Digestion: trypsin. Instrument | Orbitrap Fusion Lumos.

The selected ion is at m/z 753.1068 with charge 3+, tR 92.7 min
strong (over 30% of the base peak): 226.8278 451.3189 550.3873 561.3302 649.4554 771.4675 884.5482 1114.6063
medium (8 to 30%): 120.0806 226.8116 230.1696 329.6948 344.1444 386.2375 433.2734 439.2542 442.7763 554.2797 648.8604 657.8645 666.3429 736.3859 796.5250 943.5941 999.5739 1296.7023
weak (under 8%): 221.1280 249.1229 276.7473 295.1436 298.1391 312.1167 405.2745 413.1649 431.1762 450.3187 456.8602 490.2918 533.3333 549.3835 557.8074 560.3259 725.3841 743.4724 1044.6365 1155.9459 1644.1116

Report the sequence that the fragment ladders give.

The precursor at m/z 753.1068, charge 3+, has a neutral mass of 2256.299 Da.

y series | from C-terminus | start H2O + H+ (19.018):
y1 451.3189: +432.3011 = K(+304.21)
y2 550.3873: +99.0684 = V
y3 649.4554: +99.0681 = V
y4 796.5250: +147.0696 = F
y5 943.5941: +147.0691 = F
y6 1044.6365: +101.0424 = T
From: last y ion; to: whole peptide (MH+); difference: 1212.67 = residues left unassigned

b ladder, read from the N-terminal end, beginning with a proton (1.007):
b1 433.2734: +432.2661 = Q with the terminal +304.21
b2 490.2918: +57.0184 = G
b3 561.3302: +71.0384 = A
b5 771.4675: +210.1373 = perhaps L/I + P (order unknown)
b6 884.5482: +113.0807 = L/I
b7 999.5739: +115.0257 = D
b8 1114.6063: +115.0324 = D

Across the two ladders, b 1114.6063 to the complement of y 1044.6365: 99.07 = V

Putting the steps together: (+304.21)-QGA[210.1373]LDDVTFFVVK(+304.21). This is not a full sequence. L stands for leucine or isoleucine, which have the same mass.

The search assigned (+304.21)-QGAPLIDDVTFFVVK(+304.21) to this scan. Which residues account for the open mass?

210.1373: PL, 210.137 by calculation
Its calculated mass is 2256.302 Da, and the precursor gives 2256.299.

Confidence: confident
Annotation: 451.3189: y_1; 550.3873: y_2; 649.4554: y_3; 796.5250: y_4; 943.5941: y_5; 1044.6365: y_6; 433.2734: b_1; 490.2918: b_2; 561.3302: b_3; 771.4675: b_5; 884.5482: b_6; 999.5739: b_7; 1114.6063: b_8; 1296.7023: b_10-H2O; 405.2745: a_1; 533.3333: a_3; 743.4724: a_5; 221.1280: internal TF-CO; 249.1229: internal TF; 295.1436: internal FF; 344.1444: internal IDD; 431.1762: internal DDVT; 439.2542: internal PLID; 554.2797: internal PLIDD; 120.0806: Imm-F